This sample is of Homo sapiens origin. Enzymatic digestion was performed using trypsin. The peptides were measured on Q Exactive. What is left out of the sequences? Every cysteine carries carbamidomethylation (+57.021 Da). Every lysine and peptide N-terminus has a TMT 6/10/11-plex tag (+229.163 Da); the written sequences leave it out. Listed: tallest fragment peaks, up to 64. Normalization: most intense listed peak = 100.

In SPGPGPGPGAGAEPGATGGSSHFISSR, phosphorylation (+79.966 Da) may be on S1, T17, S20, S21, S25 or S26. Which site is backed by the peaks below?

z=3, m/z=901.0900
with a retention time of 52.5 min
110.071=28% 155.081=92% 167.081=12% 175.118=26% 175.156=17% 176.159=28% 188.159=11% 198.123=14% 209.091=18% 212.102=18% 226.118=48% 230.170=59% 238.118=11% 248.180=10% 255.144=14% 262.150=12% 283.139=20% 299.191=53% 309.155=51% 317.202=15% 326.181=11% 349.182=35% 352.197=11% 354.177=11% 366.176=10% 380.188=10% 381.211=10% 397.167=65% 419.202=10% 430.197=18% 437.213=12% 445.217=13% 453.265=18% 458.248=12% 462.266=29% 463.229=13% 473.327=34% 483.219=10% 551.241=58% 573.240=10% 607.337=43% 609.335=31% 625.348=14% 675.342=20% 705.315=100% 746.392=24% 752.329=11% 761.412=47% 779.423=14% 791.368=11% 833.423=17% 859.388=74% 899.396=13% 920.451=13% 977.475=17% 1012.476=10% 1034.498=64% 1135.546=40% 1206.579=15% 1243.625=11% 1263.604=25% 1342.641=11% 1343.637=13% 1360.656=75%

On the basis of b5 at 705.315, b7 at 859.388 and y14 at 1360.656, the site that fits is S1, not T17. For b5 at 705.315, b7 at 859.388 and y14 at 1360.656, S1 gives a match and placement on S20 gives none. The evidence from b5 at 705.315, b7 at 859.388 and y14 at 1360.656 fits S1 and not S21. Answer: S1 (S[Phospho]PGPGPGPGAGAEPGATGGSSHFISSR).

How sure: 99%
Fragment matches: 705.315 b5, 155.081 internal PG, 1360.656 y14, 859.388 b7, 397.167 b1, 1034.498 y10, 230.170 whole tag, 551.241 b3, 309.155 internal PGPG, 226.118 internal PGA, 761.412 b7-H3PO4, 607.337 b5-H3PO4, 1135.546 y11, 349.182 y3, 609.335 y5, 462.266 y4, 110.071 imm H, 175.118 y1, 1263.604 y13, 746.392 y6, 283.139 internal GPGA, 453.265 b3-H3PO4, 212.102 internal GPG, 833.423 y7, 977.475 y9, 1206.579 y12, 1343.637 y14-NH3, 920.451 y8, 463.229 internal PGPGPG, 437.213 internal PGPGAG, 262.150 y2, 1342.641 y14-H2O, 354.177 internal PGAGA, 1243.625 b13-H3PO4, 483.219 internal PGAGAE